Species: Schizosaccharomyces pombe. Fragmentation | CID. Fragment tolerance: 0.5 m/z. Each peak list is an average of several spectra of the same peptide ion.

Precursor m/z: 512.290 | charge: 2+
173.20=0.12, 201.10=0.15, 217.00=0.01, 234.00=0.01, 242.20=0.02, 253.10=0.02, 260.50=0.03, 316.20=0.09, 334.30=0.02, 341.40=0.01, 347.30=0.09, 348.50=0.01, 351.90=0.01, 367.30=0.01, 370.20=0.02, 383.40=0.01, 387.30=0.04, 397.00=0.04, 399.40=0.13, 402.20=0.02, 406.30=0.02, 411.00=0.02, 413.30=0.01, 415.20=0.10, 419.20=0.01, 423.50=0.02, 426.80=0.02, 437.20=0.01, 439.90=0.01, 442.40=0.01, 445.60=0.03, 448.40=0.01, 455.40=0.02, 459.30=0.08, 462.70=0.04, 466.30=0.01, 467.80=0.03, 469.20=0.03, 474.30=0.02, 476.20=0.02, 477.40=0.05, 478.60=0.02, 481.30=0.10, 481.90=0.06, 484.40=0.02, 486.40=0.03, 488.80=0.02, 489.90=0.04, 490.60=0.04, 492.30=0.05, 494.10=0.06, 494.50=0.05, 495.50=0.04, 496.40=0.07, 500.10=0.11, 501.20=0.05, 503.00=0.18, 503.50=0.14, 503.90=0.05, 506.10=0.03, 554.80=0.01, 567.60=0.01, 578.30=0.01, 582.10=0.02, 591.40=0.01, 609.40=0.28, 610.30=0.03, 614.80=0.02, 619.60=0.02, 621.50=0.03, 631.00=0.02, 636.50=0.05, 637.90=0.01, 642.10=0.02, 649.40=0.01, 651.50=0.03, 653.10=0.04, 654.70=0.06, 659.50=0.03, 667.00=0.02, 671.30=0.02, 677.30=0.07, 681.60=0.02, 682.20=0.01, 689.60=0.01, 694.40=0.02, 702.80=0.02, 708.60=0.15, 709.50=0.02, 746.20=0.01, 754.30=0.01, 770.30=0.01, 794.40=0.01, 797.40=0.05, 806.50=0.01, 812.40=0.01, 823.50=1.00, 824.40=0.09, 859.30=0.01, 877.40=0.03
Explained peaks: 347.30 (y3 +SLK), 609.40 (y5 +VY), 708.60 (y6 +V), 823.50 (y7 +D), 201.10 (b2 +SL), 316.20 (b3 +D), 415.20 (b4 +V), 677.30 (b6 +VY), 492.30 (y4-H2O), 496.40 (b5-H2O), 173.20 (a2), 387.30 (a4), 503.50 (precursor-H2O²⁺), 610.30 (y5 M+1), 709.50 (y6 M+1), 824.40 (y7 M+1)
ID: SLDVVYSLK, 99%
Elemental formula: C47H78N10O15; Intensity explained: 51%; Protein match: Histone H4 (hhf1, P09322)